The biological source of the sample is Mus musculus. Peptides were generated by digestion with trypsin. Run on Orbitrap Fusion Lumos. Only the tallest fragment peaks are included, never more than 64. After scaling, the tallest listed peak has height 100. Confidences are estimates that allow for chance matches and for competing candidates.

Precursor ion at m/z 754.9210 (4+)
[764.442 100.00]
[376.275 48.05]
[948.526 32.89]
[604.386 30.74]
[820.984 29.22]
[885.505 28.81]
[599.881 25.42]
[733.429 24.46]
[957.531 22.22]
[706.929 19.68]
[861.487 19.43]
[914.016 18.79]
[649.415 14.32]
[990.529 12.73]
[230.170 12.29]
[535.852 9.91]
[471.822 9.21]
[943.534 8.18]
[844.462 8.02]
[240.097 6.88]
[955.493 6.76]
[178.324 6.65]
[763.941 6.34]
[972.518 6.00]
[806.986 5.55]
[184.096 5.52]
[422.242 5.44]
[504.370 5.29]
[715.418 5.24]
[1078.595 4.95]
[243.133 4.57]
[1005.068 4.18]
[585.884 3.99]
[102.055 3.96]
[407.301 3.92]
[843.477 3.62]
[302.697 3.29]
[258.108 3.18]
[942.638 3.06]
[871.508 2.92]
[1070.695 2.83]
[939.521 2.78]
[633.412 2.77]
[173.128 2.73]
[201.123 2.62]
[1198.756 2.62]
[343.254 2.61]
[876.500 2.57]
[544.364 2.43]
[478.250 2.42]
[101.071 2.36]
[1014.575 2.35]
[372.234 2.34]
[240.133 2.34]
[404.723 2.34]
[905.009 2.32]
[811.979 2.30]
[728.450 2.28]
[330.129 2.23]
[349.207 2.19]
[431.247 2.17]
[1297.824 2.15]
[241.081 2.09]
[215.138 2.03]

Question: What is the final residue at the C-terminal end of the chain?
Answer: Residue: lysine (K).

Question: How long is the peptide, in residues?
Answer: The peptide is 19 residues long.

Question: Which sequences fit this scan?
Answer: [TMT6plex]-IK[TMT6plex]LEQQVDDLEGSLEQEK[Succinyl]K[TMT6plex] 90%

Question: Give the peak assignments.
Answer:
m/z 376.275: y1
m/z 604.386: y2
m/z 302.697: y2++
m/z 733.429: y3
m/z 861.487: y4
m/z 431.247: y4++
m/z 990.529: y5
m/z 343.254: b1
m/z 407.301: b3++
m/z 942.638: b4
m/z 471.822: b4++
m/z 1070.695: b5
m/z 535.852: b5++
m/z 1198.756: b6
m/z 599.881: b6++
m/z 1297.824: b7
m/z 649.415: b7++
m/z 706.929: b8++
m/z 764.442: b9++
m/z 820.984: b10++
m/z 885.505: b11++
m/z 914.016: b12++
m/z 957.531: b13++
m/z 1078.595: b15++
m/z 715.418: y3-H2O
m/z 843.477: y4-H2O
m/z 844.462: y4-NH3
m/z 422.242: y4-H2O++
m/z 972.518: y5-H2O
m/z 811.979: b10-H2O++
m/z 876.500: b11-H2O++
m/z 905.009: b12-H2O++
m/z 948.526: b13-H2O++
m/z 1005.068: b14-H2O++
m/z 173.128: internal SL-CO
m/z 201.123: internal SL
m/z 215.138: internal LE-CO
m/z 240.097: internal EQ-H2O
m/z 243.133: internal LE
m/z 258.108: internal EQ
m/z 330.129: internal VDD
m/z 728.450: internal K[TMT6plex]LEQ
m/z 101.071: immonium Q
m/z 102.055: immonium E
m/z 230.170: tag ion

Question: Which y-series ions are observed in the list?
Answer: y1, y2, y3, y4 and y5.

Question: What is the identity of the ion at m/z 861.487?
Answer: Peak m/z 861.487 -> y4: the last 4 residues (QEKK), charge 1+.

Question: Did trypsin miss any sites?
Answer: The peptide has 1, after K2.

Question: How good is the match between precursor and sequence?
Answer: The calculated m/z is 754.9219, so the error is -1.2 ppm.